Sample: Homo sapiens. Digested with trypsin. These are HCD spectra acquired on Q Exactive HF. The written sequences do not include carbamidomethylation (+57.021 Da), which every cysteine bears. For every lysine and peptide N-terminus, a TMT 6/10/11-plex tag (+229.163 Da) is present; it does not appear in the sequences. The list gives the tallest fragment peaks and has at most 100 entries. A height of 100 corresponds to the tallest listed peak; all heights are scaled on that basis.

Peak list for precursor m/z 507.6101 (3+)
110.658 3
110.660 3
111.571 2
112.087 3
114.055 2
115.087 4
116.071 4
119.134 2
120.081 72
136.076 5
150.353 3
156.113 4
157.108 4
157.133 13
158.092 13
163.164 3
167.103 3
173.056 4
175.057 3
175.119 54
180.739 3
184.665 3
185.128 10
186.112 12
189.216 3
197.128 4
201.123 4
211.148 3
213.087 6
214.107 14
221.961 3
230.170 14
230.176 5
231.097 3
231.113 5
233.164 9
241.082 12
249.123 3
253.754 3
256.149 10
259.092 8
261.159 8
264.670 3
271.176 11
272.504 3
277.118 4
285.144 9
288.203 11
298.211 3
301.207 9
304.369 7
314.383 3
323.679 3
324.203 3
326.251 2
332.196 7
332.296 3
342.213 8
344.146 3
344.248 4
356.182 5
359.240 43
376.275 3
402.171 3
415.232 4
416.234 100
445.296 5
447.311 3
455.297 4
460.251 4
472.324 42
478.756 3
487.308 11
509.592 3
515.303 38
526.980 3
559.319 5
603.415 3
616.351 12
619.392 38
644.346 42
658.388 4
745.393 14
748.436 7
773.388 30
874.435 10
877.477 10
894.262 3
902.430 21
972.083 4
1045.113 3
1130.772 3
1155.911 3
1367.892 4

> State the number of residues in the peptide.
A total of 11 residues.

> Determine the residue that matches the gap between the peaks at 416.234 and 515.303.
Gap of 99.069 observed, consistent with residue mass 99.068 for valine (V).

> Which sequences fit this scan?
ADVEEEFLALR
Certainty: near certain
Competing matches: none

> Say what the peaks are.
| m/z | ion |
|---|---|
| 112.087 | R-NH3 immonium |
| 120.081 | F immonium |
| 157.108 | y1-H2O |
| 157.133 | int. LA-CO |
| 158.092 | y1-NH3 |
| 175.119 | y1 |
| 185.128 | int. LA |
| 230.170 | cleaved tag |
| 231.097 | int. EE-CO |
| 233.164 | int. FL-CO |
| 241.082 | int. EE-H2O |
| 249.123 | int. EF-CO |
| 259.092 | int. EE |
| 261.159 | int. FL |
| 271.176 | y2-NH3 |
| 277.118 | int. EF |
| 288.203 | y2 |
| 298.211 | int. LAL |
| 301.207 | b1 |
| 332.196 | int. FLA |
| 342.213 | y3-NH3 |
| 344.146 | int. DVE |
| 359.240 | y3 |
| 416.234 | b2 |
| 455.297 | y4-NH3 |
| 472.324 | y4 |
| 487.308 | a3 |
| 515.303 | b3 |
| 616.351 | a4 |
| 619.392 | y5 |
| 644.346 | b4 |
| 745.393 | a5 |
| 748.436 | y6 |
| 773.388 | b5 |
| 874.435 | a6 |
| 877.477 | y7 |
| 902.430 | b6 |

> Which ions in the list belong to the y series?
y1, y2, y3, y4, y5, y6 and y7.